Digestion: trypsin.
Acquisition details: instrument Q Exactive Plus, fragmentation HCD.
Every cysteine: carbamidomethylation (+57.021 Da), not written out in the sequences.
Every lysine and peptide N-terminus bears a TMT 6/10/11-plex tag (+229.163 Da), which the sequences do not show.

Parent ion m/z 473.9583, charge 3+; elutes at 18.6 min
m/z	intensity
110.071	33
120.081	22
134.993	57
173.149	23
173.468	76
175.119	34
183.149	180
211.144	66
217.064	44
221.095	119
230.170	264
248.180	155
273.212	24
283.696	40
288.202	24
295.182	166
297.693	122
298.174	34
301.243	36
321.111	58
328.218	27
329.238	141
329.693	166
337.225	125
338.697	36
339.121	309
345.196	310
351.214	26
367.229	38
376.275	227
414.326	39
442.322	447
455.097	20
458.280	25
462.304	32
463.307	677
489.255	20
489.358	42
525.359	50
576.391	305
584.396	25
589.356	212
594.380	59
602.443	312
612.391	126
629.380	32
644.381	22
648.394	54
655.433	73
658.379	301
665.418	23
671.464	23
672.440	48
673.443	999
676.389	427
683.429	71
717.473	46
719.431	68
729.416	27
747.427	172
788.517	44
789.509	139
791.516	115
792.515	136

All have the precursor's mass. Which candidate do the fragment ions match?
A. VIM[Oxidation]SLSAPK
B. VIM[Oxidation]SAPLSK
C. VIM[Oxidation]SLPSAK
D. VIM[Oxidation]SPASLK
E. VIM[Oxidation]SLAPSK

B, VIM[Oxidation]SAPLSK. How many b and y ions does each candidate match? 5 for A, 10 for B, 5 for C, 7 for D and 6 for E.

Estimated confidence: 0.99
Annotation:
y4+: 673.443
y2+: 463.307
b2+: 442.322
b4+: 676.389
y3+: 576.391
b4-H2O+: 658.379
cleaved tag: 230.170
y1+: 376.275
b3+: 589.356
internal-PL-CO: 183.149
b5+: 747.427
b1+: 329.238
b4-CH4SO+: 612.391
y4++: 337.225
y4-H2O+: 655.433
b5-CH4SO+: 683.429
a5+: 719.431
internal-PL: 211.144
a4+: 648.394
b3-CH4SO+: 525.359
a2+: 414.326
a1+: 301.243
internal-PLS: 298.174
y4-H2O++: 328.218
b5-H2O+: 729.416